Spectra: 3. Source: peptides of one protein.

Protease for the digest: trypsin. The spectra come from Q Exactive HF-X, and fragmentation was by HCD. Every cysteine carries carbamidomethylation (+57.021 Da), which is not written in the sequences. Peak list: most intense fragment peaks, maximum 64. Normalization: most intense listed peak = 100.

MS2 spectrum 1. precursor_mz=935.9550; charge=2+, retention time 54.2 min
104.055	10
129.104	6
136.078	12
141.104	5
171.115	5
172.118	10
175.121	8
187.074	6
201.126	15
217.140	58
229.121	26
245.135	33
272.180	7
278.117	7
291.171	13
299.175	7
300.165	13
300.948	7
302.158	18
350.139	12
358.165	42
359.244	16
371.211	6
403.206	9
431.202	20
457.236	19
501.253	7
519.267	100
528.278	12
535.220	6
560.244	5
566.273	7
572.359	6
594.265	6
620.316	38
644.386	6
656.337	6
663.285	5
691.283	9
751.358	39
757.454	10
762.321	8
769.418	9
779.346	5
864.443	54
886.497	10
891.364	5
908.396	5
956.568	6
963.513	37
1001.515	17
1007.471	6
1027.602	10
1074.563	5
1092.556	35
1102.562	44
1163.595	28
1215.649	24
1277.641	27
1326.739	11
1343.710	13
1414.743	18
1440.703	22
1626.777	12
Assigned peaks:
291.171  y3 +GSK
519.267  y5 +PM
620.316  y6 +T
751.358  y7 +M
864.443  y8 +I
963.513  y9 +V
1092.556  y10 +E
1163.595  y11 +A
1277.641  y12 +N
1440.703  y13 +Y
1626.777  y15 +GE
245.135  b2 +ML
302.158  b3 +G
431.202  b4 +E
594.265  b5 +Y
779.346  b7 +NA
908.396  b8 +E
1007.471  b9 +V
129.104  y1-H2O
501.253  y5-H2O
691.283  b6-NH3
762.321  b7-NH3
891.364  b8-NH3
217.140  a2
403.206  a4
566.273  a5
171.115  int. LG
187.074  int. GE
278.117  int. YN
350.139  int. GEY
104.055  immonium M
136.078  immonium Y
Best hit: MLGEYNAEVIMTPMGSK [confident, 99%]
Looks chimeric with: DLEVAQLTDENANVALR (2+), giving y1 175.121, b2 229.121, b3 358.165, y3 359.244, b4 457.236, y5 572.359, b6 656.337, b7 769.418, y9 1001.515, y10 1102.562, y11 1215.649, y12 1343.710, y13 1414.743

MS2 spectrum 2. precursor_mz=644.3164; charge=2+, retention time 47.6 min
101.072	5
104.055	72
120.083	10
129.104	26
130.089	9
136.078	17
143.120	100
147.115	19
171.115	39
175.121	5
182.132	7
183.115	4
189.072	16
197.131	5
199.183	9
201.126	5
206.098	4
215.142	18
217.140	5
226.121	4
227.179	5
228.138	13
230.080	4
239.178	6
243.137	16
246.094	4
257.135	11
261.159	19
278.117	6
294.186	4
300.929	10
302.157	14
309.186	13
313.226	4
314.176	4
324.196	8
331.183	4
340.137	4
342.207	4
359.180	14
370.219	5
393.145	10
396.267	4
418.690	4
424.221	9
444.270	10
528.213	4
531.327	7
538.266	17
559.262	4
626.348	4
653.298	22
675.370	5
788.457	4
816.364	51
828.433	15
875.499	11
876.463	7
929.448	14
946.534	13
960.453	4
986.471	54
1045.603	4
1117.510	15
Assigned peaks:
147.115  y1 +K
261.159  y2 +N
424.221  y3 +Y
538.266  y4 +N
653.298  y5 +D
816.364  y6 +Y
929.448  y7 +L
986.471  y8 +G
1117.510  y9 +M
559.262  y9²⁺
171.115  b2 +GL
302.157  b3 +M
359.180  b4 +G
129.104  y1-H2O
130.089  y1-NH3
143.120  a2
331.183  a4
189.072  int. MG
230.080  int. DN
278.117  int. NY
393.145  int. YDN
104.055  immonium M
136.078  immonium Y
Best hit: GLMGLYDNYNK [confident, 99%]

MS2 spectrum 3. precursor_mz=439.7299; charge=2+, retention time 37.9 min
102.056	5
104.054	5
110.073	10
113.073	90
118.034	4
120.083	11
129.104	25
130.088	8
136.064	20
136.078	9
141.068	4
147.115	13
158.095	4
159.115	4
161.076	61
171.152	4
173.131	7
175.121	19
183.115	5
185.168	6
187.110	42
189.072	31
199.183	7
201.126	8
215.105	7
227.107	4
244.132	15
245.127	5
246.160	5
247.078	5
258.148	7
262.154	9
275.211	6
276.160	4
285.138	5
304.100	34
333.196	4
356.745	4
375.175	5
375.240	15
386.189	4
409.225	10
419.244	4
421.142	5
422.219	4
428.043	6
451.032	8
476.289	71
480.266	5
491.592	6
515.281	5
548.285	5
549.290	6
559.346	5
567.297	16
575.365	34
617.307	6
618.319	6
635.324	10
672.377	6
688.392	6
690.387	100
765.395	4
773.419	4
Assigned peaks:
175.121  y1 +R
262.154  y2 +S
375.240  y3 +L
476.289  y4 +T
690.387  y6 +DV
189.072  b2 +GM
304.100  b3 +D
617.307  b6 +VTL
158.095  y1-NH3
245.127  y2-NH3
672.377  y6-H2O
161.076  a2
173.131  int. VT-CO
183.115  int. VT-H2O
187.110  int. DV-CO
201.126  int. VT
215.105  int. DV
247.078  int. MD
104.054  immonium M
Best hit: GMDVTLSR [confident, 99%]

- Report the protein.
  Peptide chain release factor 3 (prfC, A0AAW9K0V8, Carnobacterium maltaromaticum).

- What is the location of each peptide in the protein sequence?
  GLMGLYDNYNK (177-187), GMDVTLSR (328-335), MLGEYNAEVIMTPMGSK (454-470).

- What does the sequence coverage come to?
  Of 525 residues, they cover 36 (7%).